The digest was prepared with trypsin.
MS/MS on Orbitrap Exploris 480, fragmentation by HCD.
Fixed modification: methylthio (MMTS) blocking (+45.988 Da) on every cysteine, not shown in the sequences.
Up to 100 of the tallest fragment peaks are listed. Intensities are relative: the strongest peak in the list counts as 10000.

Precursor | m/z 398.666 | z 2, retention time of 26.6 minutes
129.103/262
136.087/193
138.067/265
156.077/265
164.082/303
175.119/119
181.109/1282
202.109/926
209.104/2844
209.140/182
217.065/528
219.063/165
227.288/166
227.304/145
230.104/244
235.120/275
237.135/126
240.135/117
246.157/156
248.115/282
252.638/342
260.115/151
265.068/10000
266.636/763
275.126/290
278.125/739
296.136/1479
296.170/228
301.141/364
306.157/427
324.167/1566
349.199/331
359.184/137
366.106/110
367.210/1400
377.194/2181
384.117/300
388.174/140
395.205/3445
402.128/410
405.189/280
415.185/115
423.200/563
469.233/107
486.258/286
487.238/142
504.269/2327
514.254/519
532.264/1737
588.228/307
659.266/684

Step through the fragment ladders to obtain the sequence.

With a charge of 2+, the precursor at m/z 398.666 amounts to 795.317 Da as a neutral molecule.

y series read C-terminus first; origin at water plus a proton (19.018):
y2 265.068: +246.050 = perhaps C(+45.99) + P, or D + M (order unknown)
y3 402.128: +137.060 = H
y5 588.228: +186.100 = perhaps S + V (order unknown)
y6 659.266: +71.038 = A
Subtracting the last y ion from MH+: 137.06 = H

Take a proton (1.007) as the start and read the b series from the N-terminus:
b2 209.104: +208.097 = perhaps A + H (order unknown)
b3 296.136: +87.032 = S
b4 395.205: +99.069 = V
b5 532.264: +137.059 = H
How far from the last b ion to MH+ minus water? 246.05 = perhaps C(+45.99) + P, or D + M (order unknown)

Combined: HASVH[gap 246.050]. These steps give only the mass of each gap.

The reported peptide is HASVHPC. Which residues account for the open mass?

246.050 = PC[Methylthio] (calculated 246.050)
The whole peptide comes to 795.316 Da, against 795.317 measured.

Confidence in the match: 95%
Peak identities: 265.07 (y2); 402.13 (y3); 588.23 (y5); 659.27 (y6); 209.10 (b2); 296.14 (b3); 395.21 (b4); 532.26 (b5); 266.64 (b5++); 384.12 (y3-H2O); 278.13 (b3-H2O); 377.19 (b4-H2O); 514.25 (b5-H2O); 306.16 (b6-H2O++); 181.11 (a2); 367.21 (a4); 504.27 (a5); 209.14 (int. VH-CO); 235.12 (int. HP); 237.14 (int. VH); 324.17 (int. SVH)